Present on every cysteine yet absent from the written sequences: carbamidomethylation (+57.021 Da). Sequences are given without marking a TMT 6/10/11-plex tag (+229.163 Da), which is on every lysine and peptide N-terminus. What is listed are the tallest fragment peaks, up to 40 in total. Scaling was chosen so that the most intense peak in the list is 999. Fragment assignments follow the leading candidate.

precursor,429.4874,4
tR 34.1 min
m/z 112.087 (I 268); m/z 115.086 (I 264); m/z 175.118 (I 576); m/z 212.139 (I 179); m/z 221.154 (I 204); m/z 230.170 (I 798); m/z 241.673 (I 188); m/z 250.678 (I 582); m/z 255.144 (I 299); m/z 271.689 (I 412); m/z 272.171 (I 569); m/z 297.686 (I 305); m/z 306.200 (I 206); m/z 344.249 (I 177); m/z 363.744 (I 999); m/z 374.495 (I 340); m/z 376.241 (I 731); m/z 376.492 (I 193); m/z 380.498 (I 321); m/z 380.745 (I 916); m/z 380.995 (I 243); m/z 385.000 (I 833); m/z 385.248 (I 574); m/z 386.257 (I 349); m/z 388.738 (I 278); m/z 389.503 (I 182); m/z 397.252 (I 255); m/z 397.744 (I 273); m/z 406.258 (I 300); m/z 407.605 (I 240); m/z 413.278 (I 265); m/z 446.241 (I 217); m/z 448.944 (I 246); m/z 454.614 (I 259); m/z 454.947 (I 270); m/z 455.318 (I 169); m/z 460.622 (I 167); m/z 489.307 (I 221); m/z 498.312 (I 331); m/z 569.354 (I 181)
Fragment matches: R-NH3 immonium at 112.087; y1 at 175.118; whole tag at 230.170; y2-NH3 at 255.144; b2^2 at 271.689; y2 at 272.171; b3-H3PO4^2 at 306.200; y4^2 at 363.744; b5-H3PO4^2 at 446.241
Match: RRS[Phospho]LS[Phospho]PKPR
Match confidence: high
Error: -0.3 ppm
Matched intensity: 30%
Cleavages seen: 4 of 8
Source protein: Serine/threonine-protein kinase PRP4 homolog (PRP4K, Q13523)
Residues: 352-360
Protein's organism: Homo sapiens
Order not fixed by the main ion series: R1-R2, S3-S5, P6-K7

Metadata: The sample is from Homo sapiens. Experimental condition: material: biliary tract cancer cells; strain: KKU-213; time: 30 min; extract: Fe(III)-IMAC phosphopeptide enrichment. The protein sample was treated with trypsin for digestion. Data were collected on Q Exactive.